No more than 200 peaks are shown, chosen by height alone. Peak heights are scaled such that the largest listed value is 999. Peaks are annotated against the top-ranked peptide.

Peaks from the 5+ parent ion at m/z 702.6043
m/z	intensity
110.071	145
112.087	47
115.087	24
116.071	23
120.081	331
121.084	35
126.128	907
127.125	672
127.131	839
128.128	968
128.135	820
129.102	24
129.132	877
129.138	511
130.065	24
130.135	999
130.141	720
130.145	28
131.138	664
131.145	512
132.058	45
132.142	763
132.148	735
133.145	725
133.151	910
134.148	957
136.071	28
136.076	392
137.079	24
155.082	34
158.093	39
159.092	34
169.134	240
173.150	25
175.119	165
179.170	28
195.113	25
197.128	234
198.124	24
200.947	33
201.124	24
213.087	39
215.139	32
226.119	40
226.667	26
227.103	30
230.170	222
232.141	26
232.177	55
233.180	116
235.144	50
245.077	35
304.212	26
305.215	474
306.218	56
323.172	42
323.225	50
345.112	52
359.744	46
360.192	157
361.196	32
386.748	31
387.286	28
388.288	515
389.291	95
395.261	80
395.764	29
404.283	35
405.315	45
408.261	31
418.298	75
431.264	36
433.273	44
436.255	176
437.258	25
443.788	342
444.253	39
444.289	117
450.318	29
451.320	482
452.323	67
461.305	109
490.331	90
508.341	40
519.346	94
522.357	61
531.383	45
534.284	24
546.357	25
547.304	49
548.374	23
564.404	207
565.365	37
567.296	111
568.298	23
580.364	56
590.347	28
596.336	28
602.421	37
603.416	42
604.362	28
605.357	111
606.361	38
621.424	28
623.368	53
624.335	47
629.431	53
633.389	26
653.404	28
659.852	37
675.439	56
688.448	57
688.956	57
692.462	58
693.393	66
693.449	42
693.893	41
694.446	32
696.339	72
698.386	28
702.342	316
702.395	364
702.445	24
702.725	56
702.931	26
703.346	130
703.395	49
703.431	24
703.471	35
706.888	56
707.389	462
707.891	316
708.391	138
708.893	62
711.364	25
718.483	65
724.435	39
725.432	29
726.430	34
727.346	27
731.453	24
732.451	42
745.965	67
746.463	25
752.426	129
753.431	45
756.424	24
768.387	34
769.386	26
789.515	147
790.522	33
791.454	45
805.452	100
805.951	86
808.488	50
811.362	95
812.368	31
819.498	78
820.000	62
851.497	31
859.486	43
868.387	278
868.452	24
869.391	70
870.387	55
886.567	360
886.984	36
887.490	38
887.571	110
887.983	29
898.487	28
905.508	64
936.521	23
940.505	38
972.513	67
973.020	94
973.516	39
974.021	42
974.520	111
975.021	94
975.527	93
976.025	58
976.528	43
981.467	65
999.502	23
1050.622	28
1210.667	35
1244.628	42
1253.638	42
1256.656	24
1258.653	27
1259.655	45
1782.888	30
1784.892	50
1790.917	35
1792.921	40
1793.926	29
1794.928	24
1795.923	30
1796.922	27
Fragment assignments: 120.081 is Imm-F | 121.084 is Imm-F isotope | 126.128 is reporter ion | 127.125 is reporter ion | 127.131 is reporter ion | 128.128 is reporter ion | 128.135 is reporter ion | 129.132 is reporter ion | 129.138 is reporter ion | 130.135 is reporter ion | 130.141 is reporter ion | 130.145 is reporter ion | 131.138 is reporter ion | 131.145 is reporter ion | 132.142 is reporter ion | 132.148 is reporter ion | 133.145 is reporter ion | 133.151 is reporter ion | 134.148 is reporter ion | 136.076 is Imm-Y | 137.079 is Imm-Y isotope | 169.134 is int. PV-CO | 195.113 is int. PP | 197.128 is int. PV | 198.124 is int. PQ-CO | 226.119 is int. PQ | 245.077 is int. EN(deam) | 305.215 is intact tag | 306.218 is intact tag isotope | 323.172 is int. PPQ | 360.192 is int. PVY | 361.196 is int. PVY isotope | 386.748 is y4-NH3++ | 395.261 is y4++ | 395.764 is y4++ isotope | 408.261 is a1+ | 436.255 is b1+ | 437.258 is b1+ isotope | 443.788 is y5++ | 444.289 is y5++ isotope | 451.320 is y1+ | 452.323 is y1+ isotope | 490.331 is int. GK(tmtpro) | 564.404 is y2+ | 567.296 is b2+ | 568.298 is b2+ isotope | 603.416 is int. GIK(tmtpro) | 605.357 is int. DGK(tmtpro) | 606.361 is int. DGK(tmtpro) isotope | 629.431 is int. K(tmtpro)PV | 675.439 is y3-NH3+ | 688.448 is y7++ | 688.956 is y7++ isotope | 692.462 is y3+ | 696.339 is b3+ | 698.386 is b7-H2O++ | 707.389 is b7++ | 707.891 is b7++ isotope | 708.391 is b7++ 2nd isotope | 708.893 is b7++ 3rd isotope | 745.965 is y8++ | 746.463 is y8++ isotope | 752.426 is int. FDGK(tmtpro) | 753.431 is int. FDGK(tmtpro) isotope | 789.515 is y4+ | 790.522 is y4+ isotope | 805.452 is b9++ | 805.951 is b9++ isotope | 811.362 is b4+ | 812.368 is b4+ isotope | 819.498 is y9++ | 820.000 is y9++ isotope | 868.387 is b5+ | 869.391 is b5+ isotope | 870.387 is b5+ 2nd isotope | 886.567 is y5+ | 886.984 is b10++ | 887.490 is b10++ isotope | 887.571 is y5+ isotope | 887.983 is b10++ 2nd isotope | 936.521 is b11++ | 981.467 is b6+
Peptide call: (tmtpro)-MMEN(deam)GIK(tmtpro)PVYVFDGK(tmtpro)PPQLK(tmtpro) - confident, 99%
Mods: a TMTpro tag on the N-terminus, deamidation on N4, a TMTpro tag on K7, a TMTpro tag on K15 and a TMTpro tag on K20 | Calculated mass: 3507.9980 Da | Precursor error: -3.7 ppm | From protein: Flap endonuclease 1 (FEN1, P39748) | Location: 74-93 | Measured neutral mass: 3507.985 Da | Residues whose order the peaks leave open: P8-V9, G14-K15

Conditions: The origin of the sample is Homo sapiens. Conditions of this sample: strain: LNCaP; material: nuclear lysate. Digest: trypsin. Mass spectrometer Orbitrap Exploris 480, fragmentation HCD.